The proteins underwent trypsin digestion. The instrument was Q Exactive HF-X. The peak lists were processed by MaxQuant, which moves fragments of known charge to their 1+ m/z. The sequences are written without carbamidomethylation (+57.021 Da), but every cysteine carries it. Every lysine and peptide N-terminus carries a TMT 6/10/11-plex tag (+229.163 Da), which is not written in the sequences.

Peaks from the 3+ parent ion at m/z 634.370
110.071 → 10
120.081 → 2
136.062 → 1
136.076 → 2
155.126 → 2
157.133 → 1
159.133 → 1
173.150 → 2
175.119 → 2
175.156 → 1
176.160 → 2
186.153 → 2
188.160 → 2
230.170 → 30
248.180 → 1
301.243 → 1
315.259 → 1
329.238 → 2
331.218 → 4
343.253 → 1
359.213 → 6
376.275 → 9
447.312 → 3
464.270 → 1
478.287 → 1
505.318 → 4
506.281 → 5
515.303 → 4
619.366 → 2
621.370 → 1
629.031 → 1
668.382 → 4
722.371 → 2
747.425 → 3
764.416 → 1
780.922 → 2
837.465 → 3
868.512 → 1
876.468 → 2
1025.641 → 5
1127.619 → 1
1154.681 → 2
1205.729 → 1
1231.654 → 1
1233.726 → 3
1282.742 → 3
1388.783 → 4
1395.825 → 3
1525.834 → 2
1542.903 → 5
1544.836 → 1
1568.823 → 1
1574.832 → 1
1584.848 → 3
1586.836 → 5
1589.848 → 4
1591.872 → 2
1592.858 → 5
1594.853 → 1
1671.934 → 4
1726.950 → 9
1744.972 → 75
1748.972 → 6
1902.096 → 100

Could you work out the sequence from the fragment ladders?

Since the precursor at m/z 634.370 has charge 3+, its neutral mass is 1900.088 Da.

The y ions, taken from the C-terminus, build up from water plus a proton (19.018):
y1 376.275: +357.257 = K(+229.16)
y2 505.318: +129.043 = E
y3 668.382: +163.064 = Y
y4 1025.641: +357.259 = K(+229.16)
y5 1154.681: +129.040 = E
y6 1282.742: +128.061 = Q
y7 1395.825: +113.083 = L/I
y8 1542.903: +147.078 = F
Remainder from the last y ion to MH+: 358.19 = E with the terminal +229.16

The b series is read from the N-terminus and starts from a proton (1.007):
b1 359.213: +358.206 = E with the terminal +229.16
b2 506.281: +147.068 = F
b3 619.366: +113.085 = L/I
b4 747.425: +128.059 = Q
b5 876.468: +129.043 = E
b6 1233.726: +357.258 = K(+229.16)
b8 1525.834: +292.108 = a gap that fits E + Y (order open)
The last b ion falls 357.25 short of MH+ minus water, which corresponds to K(+229.16)

The peptide assignment is EFLQEKYEK, for which the calculated mass is 1900.091 Da. The ladders do not distinguish L from I.

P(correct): 0.99
Ions assigned: {"whole tag": 230.170, "y1": 376.275, "b1": 359.213, "b2": 506.281, "y8": 1542.903, "y4": 1025.641, "y3": 668.382, "y2": 505.318, "a1": 331.218, "y7": 1395.825, "b4": 747.425, "y6": 1282.742, "b6": 1233.726, "b3": 619.366, "b8": 1525.834, "b5": 876.468, "imm F": 120.081, "imm Y": 136.076, "y5": 1154.681, "a6": 1205.729, "a2": 478.287}